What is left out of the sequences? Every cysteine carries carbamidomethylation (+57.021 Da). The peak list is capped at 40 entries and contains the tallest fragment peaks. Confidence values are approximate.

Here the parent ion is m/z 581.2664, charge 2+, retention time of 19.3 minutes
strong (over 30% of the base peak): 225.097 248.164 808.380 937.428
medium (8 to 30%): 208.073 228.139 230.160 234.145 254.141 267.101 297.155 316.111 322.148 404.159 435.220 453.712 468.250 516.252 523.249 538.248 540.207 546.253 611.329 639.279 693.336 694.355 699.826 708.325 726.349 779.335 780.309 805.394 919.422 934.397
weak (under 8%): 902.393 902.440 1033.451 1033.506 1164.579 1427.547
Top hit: SHEDAVSAMSK
P(correct): 0.99
Could also be: nothing close
Chemical formula: C46H76N14O19S
Monoisotopic mass: 1160.5132 Da
Error: +4.4 ppm
Cleavages seen: 5 of 10
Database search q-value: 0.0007
Precursor neutral mass: 1160.518 Da
Peak identities: {"y9": 937.428, "b2": 225.097, "y8": 808.380, "b5": 540.207, "y5": 523.249, "y9-H2O": 919.422, "b6": 639.279, "y2": 234.145, "internal EDA": 316.111, "b8-H2O": 779.335}

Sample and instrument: Species of origin: Oncorhynchus mykiss. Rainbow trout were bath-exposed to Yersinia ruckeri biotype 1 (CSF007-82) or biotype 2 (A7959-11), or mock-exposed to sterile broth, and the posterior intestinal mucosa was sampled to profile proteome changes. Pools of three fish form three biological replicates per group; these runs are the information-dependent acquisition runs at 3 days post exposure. Recorded for this sample: material: posterior intestinal mucosa; treatment: Yersinia ruckeri biotype 2 (A7959-11) bath exposure; time: 3 days post exposure; extract: FASP tryptic digest. Enzyme: trypsin. Acquired on TripleTOF 5600.